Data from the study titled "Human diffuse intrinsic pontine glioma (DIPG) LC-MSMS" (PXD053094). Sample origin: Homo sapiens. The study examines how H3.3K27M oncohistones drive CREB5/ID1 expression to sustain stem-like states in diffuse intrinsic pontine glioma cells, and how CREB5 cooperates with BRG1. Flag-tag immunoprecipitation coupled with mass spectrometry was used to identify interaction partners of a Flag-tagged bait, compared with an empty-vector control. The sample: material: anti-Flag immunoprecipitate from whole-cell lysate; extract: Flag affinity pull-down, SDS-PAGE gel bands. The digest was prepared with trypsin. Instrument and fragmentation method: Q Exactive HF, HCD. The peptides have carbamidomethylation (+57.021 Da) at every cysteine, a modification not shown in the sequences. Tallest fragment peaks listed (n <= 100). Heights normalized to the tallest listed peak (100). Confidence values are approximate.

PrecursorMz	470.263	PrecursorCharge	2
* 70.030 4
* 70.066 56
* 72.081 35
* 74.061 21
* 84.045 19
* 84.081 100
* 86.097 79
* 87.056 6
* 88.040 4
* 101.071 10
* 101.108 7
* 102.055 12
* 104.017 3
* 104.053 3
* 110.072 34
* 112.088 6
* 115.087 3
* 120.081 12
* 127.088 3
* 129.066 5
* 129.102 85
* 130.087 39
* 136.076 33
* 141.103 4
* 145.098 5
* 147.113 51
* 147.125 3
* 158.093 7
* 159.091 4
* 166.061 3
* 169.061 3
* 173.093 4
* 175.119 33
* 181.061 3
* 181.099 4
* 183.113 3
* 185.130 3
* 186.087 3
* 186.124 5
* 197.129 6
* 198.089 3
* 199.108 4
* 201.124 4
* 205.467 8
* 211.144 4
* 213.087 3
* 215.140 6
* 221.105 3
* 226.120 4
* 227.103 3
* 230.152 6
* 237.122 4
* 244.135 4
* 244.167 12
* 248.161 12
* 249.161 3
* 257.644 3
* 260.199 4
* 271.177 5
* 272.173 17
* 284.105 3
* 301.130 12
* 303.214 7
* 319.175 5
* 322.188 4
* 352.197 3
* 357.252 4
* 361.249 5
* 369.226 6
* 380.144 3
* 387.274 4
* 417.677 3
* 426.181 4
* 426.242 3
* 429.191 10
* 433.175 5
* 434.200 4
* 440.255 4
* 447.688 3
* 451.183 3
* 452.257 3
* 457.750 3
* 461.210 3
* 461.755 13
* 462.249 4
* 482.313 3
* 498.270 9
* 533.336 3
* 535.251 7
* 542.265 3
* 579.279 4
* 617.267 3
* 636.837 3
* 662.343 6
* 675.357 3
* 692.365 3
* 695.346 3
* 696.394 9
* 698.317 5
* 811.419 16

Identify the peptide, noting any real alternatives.
1) KDYTALTK | 0.99

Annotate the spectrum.
y1 = 147.11, y2 = 248.16, y3 = 361.25, y5 = 533.34, y6 = 696.39, y7 = 811.42, b5 = 579.28, b6 = 692.37, y1-H2O = 129.10, y1-NH3 = 130.09, y2-H2O = 230.15, b2-H2O = 226.12, b2-NH3 = 227.10, a1 = 101.11, parent-NH3^2 = 461.76, int. DYT = 380.14, int. DYTA = 451.18, immonium T = 74.06, immonium K-NH3 = 84.08, immonium L/I = 86.10, immonium D = 88.04, immonium Y = 136.08

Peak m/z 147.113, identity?
The annotation at m/z 147.113 is y1, which stands for the last residue (K), charge 1+.

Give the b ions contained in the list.
b5 and b6.

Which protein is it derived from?
Transcriptional regulator ATRX (ATRX, P46100), residues 1818 to 1825.

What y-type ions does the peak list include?
y1, y2, y3, y5, y6 and y7.